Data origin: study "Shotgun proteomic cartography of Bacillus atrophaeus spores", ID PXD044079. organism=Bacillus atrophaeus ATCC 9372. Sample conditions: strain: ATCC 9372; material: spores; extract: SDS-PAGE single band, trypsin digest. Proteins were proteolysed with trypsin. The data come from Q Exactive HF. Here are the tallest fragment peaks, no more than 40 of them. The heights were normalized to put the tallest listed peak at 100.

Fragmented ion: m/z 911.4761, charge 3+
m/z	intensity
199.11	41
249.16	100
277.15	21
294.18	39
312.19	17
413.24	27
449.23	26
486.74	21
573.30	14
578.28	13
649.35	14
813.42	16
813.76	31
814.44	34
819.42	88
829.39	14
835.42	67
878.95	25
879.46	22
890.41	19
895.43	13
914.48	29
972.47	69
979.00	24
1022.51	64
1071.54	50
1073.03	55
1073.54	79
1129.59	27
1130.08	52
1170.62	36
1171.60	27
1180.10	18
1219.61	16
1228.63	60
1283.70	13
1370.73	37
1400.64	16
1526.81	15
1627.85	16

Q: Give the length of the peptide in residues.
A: Number of residues: 26.

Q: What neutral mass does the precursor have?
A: Multiplying (m/z − 1.00728) by 3 gives a neutral mass of 2731.406 Da.

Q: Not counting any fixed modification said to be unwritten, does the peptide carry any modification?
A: None to report.

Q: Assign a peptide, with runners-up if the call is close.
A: YIPTLTSEAETGVSLVVHGETVSSQK [very likely]

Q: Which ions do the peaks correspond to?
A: {"249.16": "a2", "819.42": "y24(3+)", "1073.54": "y21(2+)+i", "972.47": "y9", "835.42": "y8", "1022.51": "y20(2+)", "1228.63": "y24(2+)", "1073.03": "y21(2+)", "1071.54": "y10", "199.11": "internal PT", "294.18": "internal IPT-H2O", "1370.73": "y13", "1170.62": "y11", "814.44": "y16(2+)", "914.48": "y18(2+)", "1171.60": "y23-NH3(2+)", "413.24": "internal PTLT", "449.23": "y4", "878.95": "y17(2+)", "979.00": "y19(2+)", "277.15": "b2", "486.74": "y9(2+)", "1180.10": "y23(2+)", "312.19": "internal IPT", "1627.85": "y16", "1219.61": "y24-H2O(2+)", "1526.81": "y15", "649.35": "y6", "1283.70": "y12"}